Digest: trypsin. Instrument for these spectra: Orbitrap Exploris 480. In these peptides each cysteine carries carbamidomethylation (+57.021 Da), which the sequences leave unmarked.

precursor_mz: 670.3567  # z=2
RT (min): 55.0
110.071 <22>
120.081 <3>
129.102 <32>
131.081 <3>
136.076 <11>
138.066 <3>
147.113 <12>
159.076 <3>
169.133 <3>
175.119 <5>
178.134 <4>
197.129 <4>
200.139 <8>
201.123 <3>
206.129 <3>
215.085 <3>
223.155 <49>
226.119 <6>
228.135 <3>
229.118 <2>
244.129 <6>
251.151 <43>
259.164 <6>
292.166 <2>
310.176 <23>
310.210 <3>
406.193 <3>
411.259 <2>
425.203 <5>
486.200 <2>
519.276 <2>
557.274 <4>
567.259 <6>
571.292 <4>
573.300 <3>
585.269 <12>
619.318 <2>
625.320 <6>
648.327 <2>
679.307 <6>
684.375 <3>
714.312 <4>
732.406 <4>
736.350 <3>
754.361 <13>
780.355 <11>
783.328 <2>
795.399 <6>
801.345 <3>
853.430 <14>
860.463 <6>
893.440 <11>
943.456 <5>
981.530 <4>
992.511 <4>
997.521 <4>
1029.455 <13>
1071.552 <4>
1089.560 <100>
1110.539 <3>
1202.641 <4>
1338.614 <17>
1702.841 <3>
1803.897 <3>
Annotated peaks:
147.113 y1 +K
406.193 y4 +SGD
519.276 y5 +L
679.307 y6 +C
780.355 y7 +T
893.440 y8 +I
992.511 y9 +V
1089.560 y10 +P
1202.641 y11 +L
251.151 b2 +HL
129.102 y1-H2O
244.129 y2-H2O
1071.552 y10-H2O
223.155 a2
169.133 int. PV-CO
197.129 int. PV
201.123 int. LS
310.210 int. LPV
411.259 int. PVIT
571.292 int. PVITC
684.375 int. PVITCL
110.071 Imm-H
Candidates, best first:
1) HLPVITCLSGDK - secure
Mods: only the fixed ones
Precursor mass error: +1.7 ppm
Intensity explained: 58%
Cleavages seen: 9 of 11
Neutral mass: 1338.699 Da
Order not shown by the fragments: S9-D11